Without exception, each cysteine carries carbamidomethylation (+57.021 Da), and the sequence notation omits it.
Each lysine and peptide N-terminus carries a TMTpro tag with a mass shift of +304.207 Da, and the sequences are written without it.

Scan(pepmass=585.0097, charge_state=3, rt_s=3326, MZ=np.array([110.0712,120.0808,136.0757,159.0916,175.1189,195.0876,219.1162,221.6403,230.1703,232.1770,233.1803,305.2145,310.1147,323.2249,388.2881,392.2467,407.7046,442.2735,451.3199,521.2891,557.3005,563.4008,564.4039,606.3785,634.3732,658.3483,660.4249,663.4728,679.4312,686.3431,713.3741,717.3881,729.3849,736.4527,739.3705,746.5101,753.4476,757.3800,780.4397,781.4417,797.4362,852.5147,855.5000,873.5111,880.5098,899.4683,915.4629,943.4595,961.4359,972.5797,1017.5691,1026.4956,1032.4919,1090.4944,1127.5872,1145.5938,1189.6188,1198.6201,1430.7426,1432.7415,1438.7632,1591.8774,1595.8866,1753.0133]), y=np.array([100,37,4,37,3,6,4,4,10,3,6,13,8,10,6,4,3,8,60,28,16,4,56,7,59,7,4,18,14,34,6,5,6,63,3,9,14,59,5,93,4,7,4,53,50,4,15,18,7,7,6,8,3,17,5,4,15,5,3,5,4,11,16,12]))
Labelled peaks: imm H (110.07), b4 (781.44), y4 (736.45), y1 (451.32), b3 (634.37), y2 (564.40), y5 (873.51), b5 (880.51), imm F (120.08), b2 (521.29), b8 (1189.62), y3 (679.43), a4 (753.45), tag ion (305.21), prec (1753.01), int. HGD (310.11), y6 (972.58), a5 (852.51), a3 (606.38), int. HG (195.09), b6 (1017.57), b1 (392.25), y5-18 (855.50)
Call: SEIFVHGDLK
Confidence in the match: 99%
PTMs: only the fixed ones; Elemental formula: C68[13C]14H131N15[15N]4O22; Theoretical neutral mass: 1752.0067 Da; Mass error: +0.3 ppm; Explained intensity: 64%; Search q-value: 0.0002; Neutral mass: 1752.007 Da
Likely co-fragmented peptide: HDEAWM[+15.9949]VLK (3+), giving b2 (557.30), y3 (663.47), b3 (686.34), b4 (757.38), b5 (943.46), b6 (1090.49)

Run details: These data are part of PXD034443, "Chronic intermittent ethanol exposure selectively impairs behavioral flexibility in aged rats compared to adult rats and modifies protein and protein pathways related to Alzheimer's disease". Organism: Rattus norvegicus. Recorded for this sample: material: hippocampus; time: aged (70 weeks old at start); tmt mix: ethanol gavage and water gavage rats; fraction: 4. Cleaved with trypsin. Acquisition instrument: Q Exactive HF.